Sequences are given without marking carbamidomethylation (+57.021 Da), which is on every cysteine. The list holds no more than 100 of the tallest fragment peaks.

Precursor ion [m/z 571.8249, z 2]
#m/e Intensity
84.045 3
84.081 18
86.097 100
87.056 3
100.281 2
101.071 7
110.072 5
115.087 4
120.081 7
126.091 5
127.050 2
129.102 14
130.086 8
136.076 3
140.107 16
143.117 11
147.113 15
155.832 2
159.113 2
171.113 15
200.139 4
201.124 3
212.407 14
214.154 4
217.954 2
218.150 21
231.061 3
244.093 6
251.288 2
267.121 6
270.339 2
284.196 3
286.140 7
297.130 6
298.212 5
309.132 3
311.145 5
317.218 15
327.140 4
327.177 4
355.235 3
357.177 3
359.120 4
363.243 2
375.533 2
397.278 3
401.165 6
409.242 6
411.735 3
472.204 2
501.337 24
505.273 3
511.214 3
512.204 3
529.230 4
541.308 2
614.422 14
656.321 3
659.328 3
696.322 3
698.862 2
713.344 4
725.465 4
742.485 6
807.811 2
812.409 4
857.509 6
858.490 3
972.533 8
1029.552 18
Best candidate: LGDDQLK[+56.0262]VAK (prob. 0.90)
Mods: propionylation on K7 | Chemical formula: C50H87N13O17 | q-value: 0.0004 | Protein match: Acyl-Coenzyme A dehydrogenase family, member 12 (Acad12, D3Z7X0) | Position in protein: 529-538 | Taxon: Mus musculus | Precursor neutral mass: 1141.635 Da
Peak annotations: 147.113 is y1 | 218.150 is y2 | 317.218 is y3 | 501.337 is y4 | 614.422 is y5 | 742.485 is y6 | 857.509 is y7 | 972.533 is y8 | 1029.552 is y9 | 171.113 is b2 | 286.140 is b3 | 401.165 is b4 | 529.230 is b5 | 129.102 is y1-H2O | 130.086 is y1-NH3 | 200.139 is y2-H2O | 201.124 is y2-NH3 | 725.465 is y6-NH3 | 511.214 is b5-H2O | 512.204 is b5-NH3 | 143.117 is a2 | 231.061 is internal DD | 244.093 is internal DQ | 284.196 is internal K[+56.0262]V | 298.212 is internal LK[+56.0262] | 355.235 is internal K[+56.0262]VA | 357.177 is internal DQL | 359.120 is internal DDQ | 397.278 is internal LK[+56.0262]V | 472.204 is internal DDQL | 84.045 is Q-NH3 immonium | 84.081 is K-NH3 immonium | 86.097 is L/I immonium | 101.071 is Q immonium

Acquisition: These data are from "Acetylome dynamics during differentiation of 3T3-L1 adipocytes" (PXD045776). The sample is from Mus musculus. The sample: strain: 3T3-L1; material: differentiating adipocyte cells; extract: acetyl-lysine peptide immunoaffinity enrichment. Peptides were generated by digestion with trypsin. Instrument = Q Exactive HF.